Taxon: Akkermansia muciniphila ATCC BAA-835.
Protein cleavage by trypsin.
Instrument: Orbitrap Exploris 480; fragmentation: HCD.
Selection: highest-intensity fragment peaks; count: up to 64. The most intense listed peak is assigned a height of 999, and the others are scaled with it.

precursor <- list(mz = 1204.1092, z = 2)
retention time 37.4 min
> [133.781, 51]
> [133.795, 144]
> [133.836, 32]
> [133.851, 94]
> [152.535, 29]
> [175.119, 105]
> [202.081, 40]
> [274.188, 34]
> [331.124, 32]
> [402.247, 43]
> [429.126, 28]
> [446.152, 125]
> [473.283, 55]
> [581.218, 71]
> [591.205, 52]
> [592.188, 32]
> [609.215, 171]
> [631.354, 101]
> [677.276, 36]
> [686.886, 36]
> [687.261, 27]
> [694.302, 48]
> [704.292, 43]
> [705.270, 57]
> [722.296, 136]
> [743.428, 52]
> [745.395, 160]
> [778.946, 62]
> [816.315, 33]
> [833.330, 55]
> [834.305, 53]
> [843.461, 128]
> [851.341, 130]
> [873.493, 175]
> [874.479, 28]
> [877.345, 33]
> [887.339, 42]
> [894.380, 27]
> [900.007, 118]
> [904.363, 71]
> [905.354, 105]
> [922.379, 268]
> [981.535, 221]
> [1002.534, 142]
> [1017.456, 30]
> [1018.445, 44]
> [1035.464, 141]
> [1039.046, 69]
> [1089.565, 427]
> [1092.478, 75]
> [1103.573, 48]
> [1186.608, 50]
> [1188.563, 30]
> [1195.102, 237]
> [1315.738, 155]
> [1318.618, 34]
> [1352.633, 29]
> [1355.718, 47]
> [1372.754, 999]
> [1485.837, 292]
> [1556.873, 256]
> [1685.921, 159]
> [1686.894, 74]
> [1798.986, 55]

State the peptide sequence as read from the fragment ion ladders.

Taking the precursor at m/z 1204.1092 with its charge of 2+, we get a neutral mass of 2406.204 Da.

Here is the y series, read from the C-terminus and starting from water plus a proton (19.018):
y1 175.119: +156.101 = R
y2 274.188: +99.069 = V
y3 402.247: +128.059 = Q
y4 473.283: +71.036 = A
y6 631.354: +158.071 = a gap that fits A + S, or G + T (order open)
y7 745.395: +114.041 = N
y8 873.493: +128.098 = K
y9 1002.534: +129.041 = E
y10 1089.565: +87.031 = S
y12 1315.738: +226.173 = tentatively L/I + L/I
y13 1372.754: +57.016 = G
y14 1485.837: +113.083 = L/I
y15 1556.873: +71.036 = A
y16 1685.921: +129.048 = E
y17 1798.986: +113.065 = L/I
Gap from the last y ion to MH+: 608.23 = an unassigned stretch

Start at 1.007 (a proton) and follow the b series from the N-terminus:
b2 202.081: +201.074 = a gap that fits N + S (order open)
b3 331.124: +129.043 = E
b4 446.152: +115.028 = D
b5 609.215: +163.063 = Y
b6 722.296: +113.081 = L/I
b7 851.341: +129.045 = E
b8 922.379: +71.038 = A
b9 1035.464: +113.085 = L/I
b10 1092.478: +57.014 = G

From these steps alone: <gap 201.074>EDYLEALG<gap 226.173>SEKN<gap 158.071>AQVR. Any L could be I.

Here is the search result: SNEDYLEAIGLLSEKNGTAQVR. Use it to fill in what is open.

SN accounts for the 201.074 gap (calc. 201.075).
LL accounts for the 226.173 gap (calc. 226.168).
GT accounts for the 158.071 gap (calc. 158.069).
The whole peptide comes to 2406.203 Da, against 2406.204 measured.

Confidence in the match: very strong
Fragment annotation:
175.119	y1
202.081	b2
274.188	y2
331.124	b3
402.247	y3
429.126	b4-17
446.152	b4
473.283	y4
581.218	a5
591.205	b5-18
592.188	b5-17
609.215	b5
631.354	y6
686.886	y13^2
694.302	a6
704.292	b6-18
705.270	b6-17
722.296	b6
743.428	y14^2
745.395	y7
778.946	y15^2
833.330	b7-18
834.305	b7-17
843.461	y16^2
851.341	b7
873.493	y8
894.380	a8
900.007	y17^2
904.363	b8-18
905.354	b8-17
922.379	b8
981.535	y18^2
1002.534	y9
1017.456	b9-18
1018.445	b9-17
1035.464	b9
1039.046	y19^2
1089.565	y10
1092.478	b10
1103.573	y20^2
1195.102	parent-18^2
1315.738	y12
1355.718	y13-17
1372.754	y13
1485.837	y14
1556.873	y15
1685.921	y16
1798.986	y17